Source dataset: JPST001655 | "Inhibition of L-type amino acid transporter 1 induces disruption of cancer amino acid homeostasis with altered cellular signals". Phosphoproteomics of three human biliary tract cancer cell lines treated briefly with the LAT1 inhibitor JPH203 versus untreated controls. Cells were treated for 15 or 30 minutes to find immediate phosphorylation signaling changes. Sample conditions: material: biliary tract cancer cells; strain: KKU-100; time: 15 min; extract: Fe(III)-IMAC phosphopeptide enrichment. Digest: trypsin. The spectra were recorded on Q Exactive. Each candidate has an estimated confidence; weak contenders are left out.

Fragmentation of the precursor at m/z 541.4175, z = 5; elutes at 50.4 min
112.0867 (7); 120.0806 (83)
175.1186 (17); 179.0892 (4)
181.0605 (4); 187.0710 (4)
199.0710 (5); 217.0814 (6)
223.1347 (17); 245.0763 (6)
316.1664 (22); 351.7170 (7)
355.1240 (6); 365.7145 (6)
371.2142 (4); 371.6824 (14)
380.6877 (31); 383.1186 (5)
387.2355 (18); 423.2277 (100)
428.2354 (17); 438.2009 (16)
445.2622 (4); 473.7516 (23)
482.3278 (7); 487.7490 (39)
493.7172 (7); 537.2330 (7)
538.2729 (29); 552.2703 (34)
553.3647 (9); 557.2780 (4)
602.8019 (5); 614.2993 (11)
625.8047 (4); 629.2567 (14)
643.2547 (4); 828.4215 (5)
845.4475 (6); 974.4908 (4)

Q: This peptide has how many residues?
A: 20 amino acid residues.

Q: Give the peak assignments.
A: 423.2277 b5++, 120.0806 F immonium, 487.7490 b6++, 552.2703 b7++, 380.6877 y7++, 316.1664 y6++, 175.1186 y1+, 428.2354 y4-NH3+, 223.1347 y4++, 438.2009 y8++, 371.6824 y7-H2O++, 614.2993 y6-NH3+, 553.3647 b3-NH3+, 537.2330 y10-H3PO4++, 493.7172 y9-H2O++, 112.0867 R-NH3 immonium, 482.3278 b2-NH3+, 365.7145 b4++, 845.4475 b5+, 217.0814 internal DE-CO, 245.0763 internal DE, 828.4215 b5-NH3+, 187.0710 internal EG, 974.4908 b6+, 625.8047 b8++, 371.2142 y3-NH3+, 445.2622 y4+, 557.2780 y5-NH3+

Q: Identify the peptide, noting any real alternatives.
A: (tmt)-RIAC(cam)DEEFS(ph)DS(ph)EDEGEGGRR (very strong, 99%)

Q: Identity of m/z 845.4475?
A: For m/z 845.4475, the assignment is b5+: the first 5 residues (RIACD), charge 1+.

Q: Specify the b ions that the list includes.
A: b4, b5, b6, b7 and b8.

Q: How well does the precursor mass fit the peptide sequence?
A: The m/z should be 541.4177 in theory, so the error is -0.3 ppm.